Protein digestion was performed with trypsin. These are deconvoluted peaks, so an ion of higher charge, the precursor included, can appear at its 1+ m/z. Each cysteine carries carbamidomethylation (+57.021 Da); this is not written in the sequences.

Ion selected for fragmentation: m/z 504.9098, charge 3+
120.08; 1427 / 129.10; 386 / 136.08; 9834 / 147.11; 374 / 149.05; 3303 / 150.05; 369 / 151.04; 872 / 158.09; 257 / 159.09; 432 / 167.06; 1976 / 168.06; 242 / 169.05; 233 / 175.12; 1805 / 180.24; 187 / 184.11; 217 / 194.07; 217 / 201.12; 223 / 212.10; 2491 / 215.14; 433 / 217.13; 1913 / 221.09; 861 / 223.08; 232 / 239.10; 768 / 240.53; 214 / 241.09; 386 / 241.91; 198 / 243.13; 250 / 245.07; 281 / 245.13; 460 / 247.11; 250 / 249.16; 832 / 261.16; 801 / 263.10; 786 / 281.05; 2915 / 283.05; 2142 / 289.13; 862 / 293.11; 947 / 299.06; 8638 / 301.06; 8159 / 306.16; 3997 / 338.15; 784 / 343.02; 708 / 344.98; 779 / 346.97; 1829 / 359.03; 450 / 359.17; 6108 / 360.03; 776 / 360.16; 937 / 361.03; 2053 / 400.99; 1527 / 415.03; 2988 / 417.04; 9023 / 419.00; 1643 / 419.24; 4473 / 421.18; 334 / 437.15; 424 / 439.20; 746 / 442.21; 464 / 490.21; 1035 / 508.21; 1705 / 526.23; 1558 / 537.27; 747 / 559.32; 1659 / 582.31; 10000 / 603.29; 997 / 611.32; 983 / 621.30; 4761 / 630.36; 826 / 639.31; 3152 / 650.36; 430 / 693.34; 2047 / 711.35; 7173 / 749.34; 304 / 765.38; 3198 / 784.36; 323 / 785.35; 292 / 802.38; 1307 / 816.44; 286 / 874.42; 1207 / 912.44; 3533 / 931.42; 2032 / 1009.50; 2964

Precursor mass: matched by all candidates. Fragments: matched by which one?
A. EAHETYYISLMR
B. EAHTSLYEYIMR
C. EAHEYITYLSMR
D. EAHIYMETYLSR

(B)

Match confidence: confident
Peak identities: 136.08 immonium Y | 158.09 y1-NH3 | 175.12 y1 | 289.13 y2-NH3 | 306.16 y2 | 338.15 b3 | 419.24 y3 | 421.18 b4-H2O | 439.20 b4 | 508.21 b5-H2O | 526.23 b5 | 582.31 y4 | 611.32 a6 | 621.30 b6-H2O | 639.31 b6 | 693.34 y5-H2O | 711.35 y5 | 784.36 b7-H2O | 802.38 b7 | 874.42 y6 | 931.42 b8